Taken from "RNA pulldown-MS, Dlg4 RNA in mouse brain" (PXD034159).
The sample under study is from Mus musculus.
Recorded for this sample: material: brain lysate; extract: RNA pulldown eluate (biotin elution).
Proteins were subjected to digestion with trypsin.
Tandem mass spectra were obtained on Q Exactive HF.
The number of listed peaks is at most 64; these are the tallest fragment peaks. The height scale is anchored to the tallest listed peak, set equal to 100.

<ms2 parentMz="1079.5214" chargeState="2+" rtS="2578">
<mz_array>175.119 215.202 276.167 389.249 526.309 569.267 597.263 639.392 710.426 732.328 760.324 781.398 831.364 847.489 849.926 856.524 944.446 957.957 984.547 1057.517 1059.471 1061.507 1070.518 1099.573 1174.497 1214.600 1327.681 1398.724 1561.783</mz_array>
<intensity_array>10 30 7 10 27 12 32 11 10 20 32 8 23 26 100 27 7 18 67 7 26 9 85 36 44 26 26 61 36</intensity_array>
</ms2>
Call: SGVTDHYALDDHHALHLTR (prob. 99%)
Molecular formula: C93H140N30O30; Calculated monoisotopic mass: 2157.0352 Da; Precursor error: -3.2 ppm; Cleavages seen: 15 of 18; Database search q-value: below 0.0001; Source protein: Methylcrotonoyl-CoA carboxylase beta chain, mitochondrial (Mccc2, Q3ULD5); Residues: 270-288; Neutral mass: 2157.028 Da
Ion assignments: 175.119 y1, 276.167 y2, 389.249 y3, 526.309 y4, 639.392 y5, 710.426 y6, 847.489 y7, 984.547 y8, 1099.573 y9, 1214.600 y10, 1327.681 y11, 1398.724 y12, 1561.783 y13, 781.398 y13++, 849.926 y14++, 957.957 y16++, 597.263 b6, 760.324 b7, 831.364 b8, 944.446 b9, 1059.471 b10, 1174.497 b11, 569.267 a6, 732.328 a7, 1070.518 p-H2O++